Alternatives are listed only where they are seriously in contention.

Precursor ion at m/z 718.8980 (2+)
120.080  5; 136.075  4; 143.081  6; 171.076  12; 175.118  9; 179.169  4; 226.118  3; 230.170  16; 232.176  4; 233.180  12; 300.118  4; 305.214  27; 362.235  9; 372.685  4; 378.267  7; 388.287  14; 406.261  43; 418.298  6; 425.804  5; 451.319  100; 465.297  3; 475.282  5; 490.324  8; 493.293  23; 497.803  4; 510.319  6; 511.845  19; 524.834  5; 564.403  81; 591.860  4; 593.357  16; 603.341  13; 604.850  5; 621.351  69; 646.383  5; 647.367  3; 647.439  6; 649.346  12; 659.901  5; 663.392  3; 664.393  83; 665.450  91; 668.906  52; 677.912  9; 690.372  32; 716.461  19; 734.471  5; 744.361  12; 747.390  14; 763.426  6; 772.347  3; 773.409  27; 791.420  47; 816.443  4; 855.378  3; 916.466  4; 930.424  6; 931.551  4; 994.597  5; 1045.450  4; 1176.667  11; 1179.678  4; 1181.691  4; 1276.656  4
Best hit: [TMTpro]-TSQC[Trioxidation]TLK[TMTpro] - 90%
Modifications: a TMTpro tag on the N-terminus, trioxidation on C4 and a TMTpro tag on K7
Precursor mass error: -1.6 ppm
Share of listed intensity explained: 47%
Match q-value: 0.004
Taxon: Homo sapiens
Precursor neutral mass: 1435.781 Da
Order taken from the database: none
Assignments:
tag ion: 305.214
a1: 378.267
b1: 406.261
y1: 451.319
a2: 465.297
b2-H2O: 475.282
b2: 493.293
y2: 564.403
a3: 593.357
b3-H2O: 603.341
b3: 621.351
y3-H2O: 647.439
y3: 665.450
b4: 772.347
y4: 816.443
b5-H2O: 855.378

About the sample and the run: Source species: Homo sapiens. Protease used: trypsin. The instrument in this experiment was Orbitrap Exploris 480; ions were fragmented by HCD.